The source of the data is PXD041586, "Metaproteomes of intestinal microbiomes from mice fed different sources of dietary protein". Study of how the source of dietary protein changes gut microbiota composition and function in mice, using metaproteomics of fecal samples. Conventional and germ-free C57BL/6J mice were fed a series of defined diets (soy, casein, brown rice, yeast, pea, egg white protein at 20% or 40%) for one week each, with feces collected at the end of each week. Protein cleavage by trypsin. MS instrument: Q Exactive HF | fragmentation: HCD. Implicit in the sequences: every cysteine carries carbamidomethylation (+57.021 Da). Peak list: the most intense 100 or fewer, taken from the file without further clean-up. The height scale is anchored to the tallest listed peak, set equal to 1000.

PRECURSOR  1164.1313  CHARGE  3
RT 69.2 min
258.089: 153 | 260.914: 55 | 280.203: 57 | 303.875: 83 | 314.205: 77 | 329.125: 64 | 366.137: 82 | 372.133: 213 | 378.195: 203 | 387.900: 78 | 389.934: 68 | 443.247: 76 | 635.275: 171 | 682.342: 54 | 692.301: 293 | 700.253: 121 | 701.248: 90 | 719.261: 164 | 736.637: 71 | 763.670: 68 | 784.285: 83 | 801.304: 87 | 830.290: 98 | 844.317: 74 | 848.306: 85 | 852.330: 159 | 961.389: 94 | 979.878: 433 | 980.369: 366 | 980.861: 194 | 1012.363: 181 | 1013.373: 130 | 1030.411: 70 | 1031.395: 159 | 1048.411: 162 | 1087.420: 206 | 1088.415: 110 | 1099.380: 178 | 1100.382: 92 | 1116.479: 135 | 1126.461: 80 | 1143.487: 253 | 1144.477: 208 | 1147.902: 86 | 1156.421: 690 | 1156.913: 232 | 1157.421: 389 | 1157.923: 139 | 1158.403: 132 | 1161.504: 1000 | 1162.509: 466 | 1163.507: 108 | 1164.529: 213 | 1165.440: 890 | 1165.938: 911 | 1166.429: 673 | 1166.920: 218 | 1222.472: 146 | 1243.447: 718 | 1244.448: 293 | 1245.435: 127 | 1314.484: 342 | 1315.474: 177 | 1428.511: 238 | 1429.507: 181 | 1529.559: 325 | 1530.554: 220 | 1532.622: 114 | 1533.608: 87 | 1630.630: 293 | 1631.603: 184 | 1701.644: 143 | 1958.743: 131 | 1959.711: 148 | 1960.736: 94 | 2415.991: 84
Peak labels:
| m/z | ion |
|---|---|
| 378.195 | y4 |
| 635.275 | y6 +PC |
| 692.301 | y7 +G |
| 852.330 | y8 +C |
| 1012.363 | y9 +C |
| 1099.380 | y10 +S |
| 1156.421 | y11 +G |
| 1243.447 | y12 +S |
| 1314.484 | y13 +A |
| 1428.511 | y14 +N |
| 1529.559 | y15 +T |
| 1630.630 | y16 +T |
| 1701.644 | y17 +A |
| 1958.743 | y19 +PC |
| 979.878 | y19^2 |
| 314.205 | b3 +SLL |
| 443.247 | b4 +E |
| 1048.411 | b9 |
| 1161.504 | b10 +L |
| 1532.622 | b13 +PCN |
| 1030.411 | b9-H2O |
| 1031.395 | b9-NH3 |
| 1143.487 | b10-H2O |
| 258.089 | internal PC |
| 329.125 | internal PCA |
| 372.133 | internal PCN |
| 700.253 | internal PCNPCA |
| 1013.373 | y9 isotope |
| 1100.382 | y10 isotope |
| 1157.421 | y11 isotope |
| 1162.509 | b10 isotope |
| 1163.507 | b10 2nd isotope |
| 1244.448 | y12 isotope |
| 1429.507 | y14 isotope |
| 1530.554 | y15 isotope |
Interpretation: SLLESEDCNLPCNPCATTNASGSCCGPCGSSK - confident
Monoisotopic mass: 3489.3670 Da
Precursor mass error: +1.5 ppm
From protein: Keratin, type I cuticular Ha4 (Krt34, Q9D646)
Residues: 358-389
Precursor neutral mass: 3489.372 Da
Residues whose order the peaks leave open: S1-L3, S5-N9, P11-N13, P14-C15, P27-C28, G29-K32